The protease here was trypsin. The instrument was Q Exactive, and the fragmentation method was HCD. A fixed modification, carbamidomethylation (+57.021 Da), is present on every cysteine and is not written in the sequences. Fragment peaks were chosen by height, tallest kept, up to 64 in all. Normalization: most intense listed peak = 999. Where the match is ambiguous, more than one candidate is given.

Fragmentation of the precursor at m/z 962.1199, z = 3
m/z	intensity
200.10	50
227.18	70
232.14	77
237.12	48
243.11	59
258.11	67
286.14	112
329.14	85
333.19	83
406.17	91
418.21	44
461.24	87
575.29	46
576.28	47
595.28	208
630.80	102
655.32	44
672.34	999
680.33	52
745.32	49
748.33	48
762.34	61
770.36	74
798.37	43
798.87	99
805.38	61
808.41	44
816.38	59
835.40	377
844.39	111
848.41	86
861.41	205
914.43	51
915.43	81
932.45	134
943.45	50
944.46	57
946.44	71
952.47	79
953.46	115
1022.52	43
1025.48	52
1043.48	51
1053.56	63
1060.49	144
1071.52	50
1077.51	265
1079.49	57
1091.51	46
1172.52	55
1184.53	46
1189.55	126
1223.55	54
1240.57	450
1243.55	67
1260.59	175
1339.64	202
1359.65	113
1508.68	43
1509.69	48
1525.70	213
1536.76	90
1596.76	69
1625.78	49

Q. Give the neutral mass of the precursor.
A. Subtract 1.00728 from the m/z and multiply the result by 3: 2883.338 Da.

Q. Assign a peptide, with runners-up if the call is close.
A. LAGNYDQVAQEAVDAVYNQYPNGATGR
Confidence: 0.99
Close rivals: none

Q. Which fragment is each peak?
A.
ion	m/z
y2	232.14
y3	333.19
y5	461.24
y6	575.29
y7	672.34
y8	835.40
y8^2	418.21
y10	1077.51
y11	1240.57
y12	1339.64
y14	1525.70
y16^2	848.41
b7	762.34
b8	861.41
b9	932.45
b10	1060.49
b11	1189.55
b12	1260.59
b13	1359.65
y7-NH3	655.32
y9-NH3	946.44
y11-NH3	1223.55
y14-NH3	1508.68
b7-NH3	745.32
b8-NH3	844.39
b9-H2O	914.43
b10-NH3	1043.48
b11-NH3	1172.52
b12-NH3	1243.55
AQ internal	200.10
NQ internal	243.11
QE internal	258.11
AVD internal	286.14
AQE internal	329.14
YNQ internal	406.17
y14-NH3 iso1	1509.69

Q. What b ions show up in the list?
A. b7, b8, b9, b10, b11, b12 and b13.